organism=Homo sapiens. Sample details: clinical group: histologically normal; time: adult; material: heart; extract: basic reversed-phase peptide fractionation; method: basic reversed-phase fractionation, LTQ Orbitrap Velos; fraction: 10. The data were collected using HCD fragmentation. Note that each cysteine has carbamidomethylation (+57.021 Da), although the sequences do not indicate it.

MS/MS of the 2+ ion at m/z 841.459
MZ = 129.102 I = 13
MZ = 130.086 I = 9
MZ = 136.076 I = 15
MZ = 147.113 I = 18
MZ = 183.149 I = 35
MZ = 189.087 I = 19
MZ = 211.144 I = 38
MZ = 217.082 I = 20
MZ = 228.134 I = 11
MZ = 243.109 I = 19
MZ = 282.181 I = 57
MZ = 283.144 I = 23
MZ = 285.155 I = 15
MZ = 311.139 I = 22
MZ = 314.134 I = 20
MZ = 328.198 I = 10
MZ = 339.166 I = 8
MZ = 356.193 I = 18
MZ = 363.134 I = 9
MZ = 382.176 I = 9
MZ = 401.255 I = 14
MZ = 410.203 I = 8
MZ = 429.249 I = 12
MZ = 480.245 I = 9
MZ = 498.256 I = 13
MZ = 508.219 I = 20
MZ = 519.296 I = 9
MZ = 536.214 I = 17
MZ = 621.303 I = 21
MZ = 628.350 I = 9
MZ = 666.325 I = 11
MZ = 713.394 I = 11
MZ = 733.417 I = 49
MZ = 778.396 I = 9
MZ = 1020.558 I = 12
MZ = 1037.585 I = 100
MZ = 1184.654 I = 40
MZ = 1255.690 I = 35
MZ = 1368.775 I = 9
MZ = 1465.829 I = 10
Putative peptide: SEPLAFPARPGGAGNIK
ID confidence: strong
Other candidates: none
Modifications: none
Molecular formula: C75H120N22O22
Bonds covered: 7 of 16
From protein: Heat shock protein beta-7 (HSPB7, Q9UBY9)
Protein positions: 60-76
Order not shown by the fragments: S1-E2, P7-R9, P10-I16
Peak identities: y_1-H2O 129.10, y_1-NH3 130.09, y_1 147.11, int PL-CO 183.15, a_2 189.09, int PL 211.14, b_2 217.08, int NI 228.13, int AGN 243.11, int PLA 282.18, int GNI 285.16, b_3 314.13, int AGNI 356.19, int PLAF 429.25, b_5-H2O 480.25, b_5 498.26, y_11++ 519.30, y_13++ 628.35, y_8 713.39, y_15++ 733.42, y_11-NH3 1020.56, y_11 1037.59, y_12 1184.65, y_13 1255.69, y_14 1368.78, y_15 1465.83